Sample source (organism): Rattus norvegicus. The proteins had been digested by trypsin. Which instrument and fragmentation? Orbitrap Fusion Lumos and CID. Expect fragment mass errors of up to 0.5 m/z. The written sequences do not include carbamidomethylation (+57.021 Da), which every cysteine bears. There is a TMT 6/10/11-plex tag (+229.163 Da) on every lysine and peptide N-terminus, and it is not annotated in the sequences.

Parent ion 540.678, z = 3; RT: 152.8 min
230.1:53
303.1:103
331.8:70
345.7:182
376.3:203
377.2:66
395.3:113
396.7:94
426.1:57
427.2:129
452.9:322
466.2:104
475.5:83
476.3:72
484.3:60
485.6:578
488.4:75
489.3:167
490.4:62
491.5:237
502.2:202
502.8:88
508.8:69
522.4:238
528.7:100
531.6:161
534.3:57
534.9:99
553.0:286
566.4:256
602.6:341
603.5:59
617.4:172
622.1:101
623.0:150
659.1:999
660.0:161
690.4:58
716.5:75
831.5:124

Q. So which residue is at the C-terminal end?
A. That is lysine (K).

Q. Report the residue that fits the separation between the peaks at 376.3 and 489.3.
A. The distance between the peaks is 113.0, which fits the residue mass of leucine or isoleucine (L/I), 113.1.

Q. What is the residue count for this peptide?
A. The peptide is 10 residues long.

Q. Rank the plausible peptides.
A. ILPHVDVQLK
Conf.: confident, 99%

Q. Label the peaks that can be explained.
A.
* 345.7 = b4^2
* 376.3 = y1
* 377.2 = y1 M+1
* 395.3 = b5^2
* 452.9 = b6^2
* 466.2 = y6^2
* 489.3 = y2
* 490.4 = y2 M+1
* 502.2 = b7^2
* 534.3 = y7^2
* 566.4 = b8^2
* 617.4 = y3
* 623.0 = b9^2
* 690.4 = b4
* 716.5 = y4
* 831.5 = y5

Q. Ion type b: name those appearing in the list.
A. b4, b5, b6, b7, b8 and b9.

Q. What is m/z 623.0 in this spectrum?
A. m/z 623.0 = b9^2; the first 9 residues (ILPHVDVQL), charge 2+.

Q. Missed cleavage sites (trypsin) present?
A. There are none.